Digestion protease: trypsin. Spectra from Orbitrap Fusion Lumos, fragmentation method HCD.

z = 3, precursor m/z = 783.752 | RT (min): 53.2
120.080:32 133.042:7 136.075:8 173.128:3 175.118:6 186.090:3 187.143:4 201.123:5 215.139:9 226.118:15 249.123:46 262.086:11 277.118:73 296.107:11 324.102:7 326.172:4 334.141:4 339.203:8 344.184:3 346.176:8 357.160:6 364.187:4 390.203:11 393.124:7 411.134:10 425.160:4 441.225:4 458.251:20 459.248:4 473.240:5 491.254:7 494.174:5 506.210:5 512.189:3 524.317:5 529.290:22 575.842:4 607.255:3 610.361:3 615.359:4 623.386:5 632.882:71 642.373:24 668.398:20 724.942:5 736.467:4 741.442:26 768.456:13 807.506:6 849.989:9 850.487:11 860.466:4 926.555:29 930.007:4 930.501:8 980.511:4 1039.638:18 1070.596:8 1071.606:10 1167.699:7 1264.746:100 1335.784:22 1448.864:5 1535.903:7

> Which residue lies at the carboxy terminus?
R, that is, arginine.

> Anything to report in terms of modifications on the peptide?
Modified: yes (carbamidomethylation on C5 and carbamidomethylation on K13).

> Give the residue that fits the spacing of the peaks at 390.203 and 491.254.
The difference is 101.051, which corresponds to threonine (T), residue mass 101.048.

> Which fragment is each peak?
175.118 -> y1, 458.251 -> y3, 529.290 -> y4, 642.373 -> y5, 741.442 -> y6, 926.555 -> y7, 1039.638 -> y8, 1167.699 -> y9, 1264.746 -> y10, 632.882 -> y10^2, 1335.784 -> y11, 668.398 -> y11^2, 1448.864 -> y12, 724.942 -> y12^2, 1535.903 -> y13, 768.456 -> y13^2, 849.989 -> y14^2, 930.007 -> y15^2, 980.511 -> y16^2, 277.118 -> b2, 390.203 -> b3, 491.254 -> b4, 441.225 -> y3-NH3, 575.842 -> y9-NH3^2, 473.240 -> b4-H2O, 249.123 -> a2, 173.128 -> SL-CO internal, 187.143 -> LT-CO internal, 201.123 -> SL internal, 215.139 -> LT internal, 226.118 -> PQ internal, 262.086 -> TC(cam) internal, 296.107 -> C(cam)Y-CO internal, 324.102 -> C(cam)Y internal, 326.172 -> ELT-H2O internal, 339.203 -> PQI internal, 344.184 -> ELT internal, 346.176 -> YSL-H2O internal, 364.187 -> YSL internal, 393.124 -> C(cam)YS-H2O internal, 411.134 -> C(cam)YS internal, 524.317 -> PQIK(cam) internal, 623.386 -> PQIK(cam)V internal, 736.467 -> PQIK(cam)VI internal, 120.080 -> F immonium, 133.042 -> C(cam) immonium, 136.075 -> Y immonium, 850.487 -> y14^2 iso1, 930.501 -> y15^2 iso1

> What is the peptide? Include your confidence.
FELTC(cam)YSLAPQIK(cam)VIAPWR
Confidence in the match: highly likely, 90%
Next best: nothing close